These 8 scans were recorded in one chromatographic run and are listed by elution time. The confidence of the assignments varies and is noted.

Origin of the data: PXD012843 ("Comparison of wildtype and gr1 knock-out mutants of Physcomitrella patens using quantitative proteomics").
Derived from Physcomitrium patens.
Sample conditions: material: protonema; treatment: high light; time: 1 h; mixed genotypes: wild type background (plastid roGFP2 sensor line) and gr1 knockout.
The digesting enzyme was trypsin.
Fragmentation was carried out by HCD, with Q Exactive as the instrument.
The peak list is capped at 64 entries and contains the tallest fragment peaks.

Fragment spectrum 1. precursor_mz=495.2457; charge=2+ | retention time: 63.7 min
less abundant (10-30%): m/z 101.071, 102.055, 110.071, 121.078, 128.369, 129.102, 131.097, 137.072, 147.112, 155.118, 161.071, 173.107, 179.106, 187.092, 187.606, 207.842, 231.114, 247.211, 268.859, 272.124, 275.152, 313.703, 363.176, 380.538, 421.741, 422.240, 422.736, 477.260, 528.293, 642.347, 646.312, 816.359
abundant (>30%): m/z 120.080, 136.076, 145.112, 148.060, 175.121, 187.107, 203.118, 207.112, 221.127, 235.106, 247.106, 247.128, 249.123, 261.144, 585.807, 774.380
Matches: none found

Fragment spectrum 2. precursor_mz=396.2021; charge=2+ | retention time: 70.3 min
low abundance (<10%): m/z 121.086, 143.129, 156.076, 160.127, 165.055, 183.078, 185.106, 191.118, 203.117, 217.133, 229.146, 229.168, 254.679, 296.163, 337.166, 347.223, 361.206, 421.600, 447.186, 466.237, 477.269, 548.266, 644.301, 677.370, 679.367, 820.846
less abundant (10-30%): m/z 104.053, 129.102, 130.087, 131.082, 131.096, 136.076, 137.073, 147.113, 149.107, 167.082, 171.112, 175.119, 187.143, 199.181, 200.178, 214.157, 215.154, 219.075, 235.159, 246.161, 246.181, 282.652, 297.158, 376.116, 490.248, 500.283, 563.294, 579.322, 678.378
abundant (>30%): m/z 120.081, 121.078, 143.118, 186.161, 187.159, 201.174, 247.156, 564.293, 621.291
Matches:
1. GLMEDVK, probability 90%
Explained peaks: 104.053 is immonium M, 129.102 is y1-H2O+, 130.087 is y1-NH3+, 143.118 is a2+, 147.113 is y1+, 171.112 is b2+, 246.181 is y2+, 361.206 is y3+, 376.116 is int. MED, 490.248 is y4+, 621.291 is y5+

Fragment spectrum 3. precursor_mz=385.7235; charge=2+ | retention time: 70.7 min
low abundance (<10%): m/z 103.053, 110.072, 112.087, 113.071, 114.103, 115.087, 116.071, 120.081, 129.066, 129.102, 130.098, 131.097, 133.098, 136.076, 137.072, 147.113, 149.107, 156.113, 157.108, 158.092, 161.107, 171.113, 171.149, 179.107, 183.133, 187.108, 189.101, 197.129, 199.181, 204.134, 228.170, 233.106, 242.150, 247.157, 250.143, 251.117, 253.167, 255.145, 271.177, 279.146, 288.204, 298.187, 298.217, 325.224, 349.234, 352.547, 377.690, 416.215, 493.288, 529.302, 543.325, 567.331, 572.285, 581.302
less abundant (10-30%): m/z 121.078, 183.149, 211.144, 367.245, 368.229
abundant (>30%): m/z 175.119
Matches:
1. AGILPDGK, probability 70%
2. another sequence or form, probability 30%
Explained peaks: 129.066 is b2+, 129.102 is y1-H2O+, 147.113 is y1+, 187.108 is y2-NH3+, 204.134 is y2+, 242.150 is b3+, 416.215 is y4+, 529.302 is y5+

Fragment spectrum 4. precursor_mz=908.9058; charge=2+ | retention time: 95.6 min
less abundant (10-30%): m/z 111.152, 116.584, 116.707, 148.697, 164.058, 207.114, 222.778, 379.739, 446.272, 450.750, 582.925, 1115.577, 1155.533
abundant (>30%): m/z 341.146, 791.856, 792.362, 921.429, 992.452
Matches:
1. FSPGGESYASGSEDGTIR, probability 90%
Explained peaks: 207.114 is a2+, 341.146 is int. PGGE, 446.272 is y4+, 791.856 is y16++, 792.362 is y16++ isotope, 921.429 is y9+, 992.452 is y10+, 1155.533 is y11+

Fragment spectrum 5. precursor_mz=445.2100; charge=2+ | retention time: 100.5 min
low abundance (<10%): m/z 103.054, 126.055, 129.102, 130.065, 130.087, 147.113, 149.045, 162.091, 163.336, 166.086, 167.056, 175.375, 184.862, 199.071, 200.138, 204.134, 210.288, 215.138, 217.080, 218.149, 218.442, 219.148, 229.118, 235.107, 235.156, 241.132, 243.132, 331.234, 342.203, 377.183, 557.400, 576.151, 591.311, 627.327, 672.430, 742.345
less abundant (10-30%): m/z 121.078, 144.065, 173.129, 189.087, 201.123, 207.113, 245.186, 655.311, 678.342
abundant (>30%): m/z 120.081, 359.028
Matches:
1. FSFDM(ox)VK, probability 40%
2. another sequence or form, probability 60%
Explained peaks: 120.081 is immonium F, 129.102 is y1-H2O+, 130.087 is y1-NH3+, 147.113 is y1+, 207.113 is a2+, 235.107 is b2+, 591.311 is y5-CH4SO+, 655.311 is y5+, 678.342 is y6-CH4SO+, 742.345 is y6+

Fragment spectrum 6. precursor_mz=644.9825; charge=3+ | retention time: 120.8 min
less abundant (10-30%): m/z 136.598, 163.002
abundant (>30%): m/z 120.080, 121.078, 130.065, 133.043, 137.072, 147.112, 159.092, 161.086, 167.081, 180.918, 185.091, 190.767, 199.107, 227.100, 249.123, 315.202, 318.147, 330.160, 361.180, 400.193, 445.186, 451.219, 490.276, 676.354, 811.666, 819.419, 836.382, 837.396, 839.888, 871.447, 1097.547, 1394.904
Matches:
1. RAVYWC(cam)PELQAEDPAK, probability 90%
Explained peaks: 133.043 is immonium C(cam), 147.112 is y1+, 159.092 is immonium W, 315.202 is y3+, 490.276 is b4+, 676.354 is b5+, 836.382 is b6+, 871.447 is y8+, 1097.547 is y10+

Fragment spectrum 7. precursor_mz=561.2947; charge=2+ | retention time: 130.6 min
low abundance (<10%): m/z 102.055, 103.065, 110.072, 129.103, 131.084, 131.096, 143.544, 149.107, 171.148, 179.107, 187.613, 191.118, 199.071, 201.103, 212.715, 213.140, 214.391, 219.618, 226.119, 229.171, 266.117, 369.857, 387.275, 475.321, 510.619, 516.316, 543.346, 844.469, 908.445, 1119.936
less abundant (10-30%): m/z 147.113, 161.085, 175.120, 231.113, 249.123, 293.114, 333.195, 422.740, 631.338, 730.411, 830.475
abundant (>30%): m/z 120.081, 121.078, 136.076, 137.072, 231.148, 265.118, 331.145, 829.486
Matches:
1. YEVVDDIIR, probability 90%
Explained peaks: 102.055 is immonium E, 136.076 is immonium Y, 175.120 is y1+, 265.118 is a2+, 293.114 is b2+, 516.316 is y4+, 631.338 is y5+, 730.411 is y6+, 829.486 is y7+

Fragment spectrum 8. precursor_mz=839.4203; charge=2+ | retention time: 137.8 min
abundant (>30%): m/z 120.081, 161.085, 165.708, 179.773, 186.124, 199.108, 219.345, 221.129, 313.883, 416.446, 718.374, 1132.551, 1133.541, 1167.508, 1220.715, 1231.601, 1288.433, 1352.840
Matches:
1. TPTFVDADIGDAVQTK, probability 90%
Explained peaks: 120.081 is immonium F, 199.108 is b2+, 718.374 is y7+, 1132.551 is y11+, 1231.601 is y12+